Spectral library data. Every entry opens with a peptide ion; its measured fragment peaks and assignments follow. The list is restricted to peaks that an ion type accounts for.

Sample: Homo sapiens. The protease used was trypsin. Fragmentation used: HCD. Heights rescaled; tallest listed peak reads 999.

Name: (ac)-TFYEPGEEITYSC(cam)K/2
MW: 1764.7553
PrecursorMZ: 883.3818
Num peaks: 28
116.071 53 a1
120.081 49 imm. F
129.103 26 y1-H2O
130.086 43 y1-NH3
136.076 211 imm. Y
147.113 42 y1
251.104 37 YS internal
263.139 578 a2
265.120 40 TY internal
273.124 149 b2-H2O
291.134 633 b2
293.114 44 YE internal
394.175 63 y3
413.170 57 EPGE internal
436.189 52 b3-H2O
454.199 147 b3
557.239 69 y4
583.240 27 b4
592.269 234 y10²⁺
658.282 122 y5
771.383 48 y6
900.428 51 y7
1086.487 93 y9
1165.521 72 y10-H2O
1183.531 999 y10
1294.570 77 y11-H2O
1312.568 168 y11
1475.648 171 y12
Probability correct: 0.99

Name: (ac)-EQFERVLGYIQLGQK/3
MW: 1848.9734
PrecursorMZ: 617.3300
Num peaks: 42
101.070 126 imm. Q
102.054 77 imm. E
120.081 227 imm. F
129.102 163 y1-H2O
130.086 69 y1-NH3
136.075 589 imm. Y
144.065 314 a1
147.113 168 y1
242.149 112 IQ internal
272.124 91 a2
275.172 87 y2
282.108 122 b2-H2O
300.118 162 b2
315.166 67 y3-NH3
332.191 286 y3
343.715 68 y6²⁺
357.663 80 b5-H2O²⁺
366.666 74 b5²⁺
416.738 40 y7-NH3²⁺
427.228 64 QLGQ internal
445.277 222 y4
464.229 40 b7-NH3²⁺
556.313 173 y5-NH3
573.336 282 y5
611.652 140 prec-NH3³⁺
637.880 75 y11²⁺
686.416 239 y6
702.408 286 y12²⁺
714.321 135 b5-H2O
775.938 999 y13²⁺
831.457 215 y14-NH3²⁺
839.963 135 y14²⁺
849.486 114 y7
906.506 438 y8
944.468 83 b7
983.495 124 b8-H2O
1001.508 123 b8
1019.583 67 y9
1146.550 86 b9-H2O
1164.579 103 b9
1165.580 105 b9 13C
1277.671 102 b10
Probability correct: 0.99

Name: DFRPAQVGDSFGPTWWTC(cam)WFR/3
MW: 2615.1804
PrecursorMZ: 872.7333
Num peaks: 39
101.071 96 imm. Q
120.081 999 imm. F
127.087 91 GP-CO internal
129.102 233 VG-CO internal
155.081 88 GP internal
157.095 49 VG internal
159.091 762 imm. W
171.112 92 PT-CO internal
175.119 451 y1
181.097 50 PT-H2O internal
199.107 83 PT internal
200.139 54 QV-CO internal
228.135 102 QV internal
235.107 46 a2
238.119 65 GPT-H2O internal
256.129 86 GPT internal
263.100 42 b2
272.122 73 VGD internal
322.186 201 y2
358.178 58 b6²⁺
385.185 75 PTW internal
419.204 183 b3
508.267 77 y3
668.295 405 y4
715.349 239 b6
769.346 740 y5
814.415 174 b7
822.370 72 b15-H2O²⁺
854.421 59 b8-NH3
955.425 955 y6
986.466 362 b9
1055.485 99 b10-H2O
1073.492 206 b10
1141.494 364 y7
1220.559 178 b11
1242.534 70 y8
1277.577 287 b12
1339.590 278 y9
1396.600 166 y10
Probability correct: 0.99

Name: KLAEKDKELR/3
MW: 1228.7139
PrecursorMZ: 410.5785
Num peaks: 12
175.119 648 y1
288.202 405 y2
394.735 114 y6²⁺
404.902 211 prec-NH3³⁺
417.246 161 y3
450.254 211 y7-H2O²⁺
459.256 101 y7²⁺
494.775 905 y8²⁺
545.340 412 y4
551.314 999 y9²⁺
660.370 428 y5
788.458 152 y6
Probability correct: 0.99